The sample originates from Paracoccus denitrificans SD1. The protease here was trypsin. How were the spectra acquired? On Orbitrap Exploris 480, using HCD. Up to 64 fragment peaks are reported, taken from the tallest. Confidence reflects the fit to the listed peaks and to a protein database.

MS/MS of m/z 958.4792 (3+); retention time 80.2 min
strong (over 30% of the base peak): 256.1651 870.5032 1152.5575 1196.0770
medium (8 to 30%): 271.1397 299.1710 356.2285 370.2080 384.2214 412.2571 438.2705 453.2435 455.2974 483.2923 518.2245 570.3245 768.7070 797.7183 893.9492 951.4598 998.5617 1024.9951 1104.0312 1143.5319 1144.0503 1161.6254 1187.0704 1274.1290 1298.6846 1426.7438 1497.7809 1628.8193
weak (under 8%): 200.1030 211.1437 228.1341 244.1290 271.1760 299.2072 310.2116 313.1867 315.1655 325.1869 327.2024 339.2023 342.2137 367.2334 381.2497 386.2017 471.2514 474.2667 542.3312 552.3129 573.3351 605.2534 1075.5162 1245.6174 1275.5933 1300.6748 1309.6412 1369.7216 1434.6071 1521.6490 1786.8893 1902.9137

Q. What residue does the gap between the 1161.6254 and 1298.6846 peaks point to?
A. Observed 137.0592, residue mass 137.0589, matched to histidine (H).

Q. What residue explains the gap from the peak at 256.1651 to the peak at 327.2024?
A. The gap amounts to 71.0373; the matching residue is alanine (A) at residue mass 71.0371.

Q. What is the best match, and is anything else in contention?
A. ALAAGVSPGTFDSAMAGAHYQPSIVALDR 99%

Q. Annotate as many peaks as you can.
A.
y_4 474.27
y_5 573.34
y_8 870.50
y_9 998.56
y_10 1161.63
y_11 1298.68
y_12 1369.72
y_13 1426.74
y_14 1497.78
y_15 1628.82
y_17 1786.89
y_17++ 893.95
y_18++ 951.46
y_19++ 1025.00
y_20++ 1075.52
y_21++ 1104.03
y_22++ 1152.56
y_23++ 1196.08
y_25++ 1274.13
y_26++ 1309.64
b_3 256.17
b_4 327.20
b_5 384.22
b_6 483.29
b_7 570.32
b_14 1245.62
y_3-NH3 386.20
y_22-NH3++ 1144.05
y_23-H2O++ 1187.07
b_7-H2O 552.31
a_4 299.21
a_5 356.23
a_6 455.30
a_7 542.33
int AAG 200.10
int AGV 228.13
int GVS 244.13
int AAGV 299.17
int LAAG 313.19
int AGVS 315.17
int PGTFD 518.22
int PGTFDS 605.25

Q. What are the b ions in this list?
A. b3, b4, b5, b6, b7 and b14.

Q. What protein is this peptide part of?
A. Lytic murein transglycosylase (Pden_2510, A1B503), residues 63 to 91.

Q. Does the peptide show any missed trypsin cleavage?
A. Zero missed sites.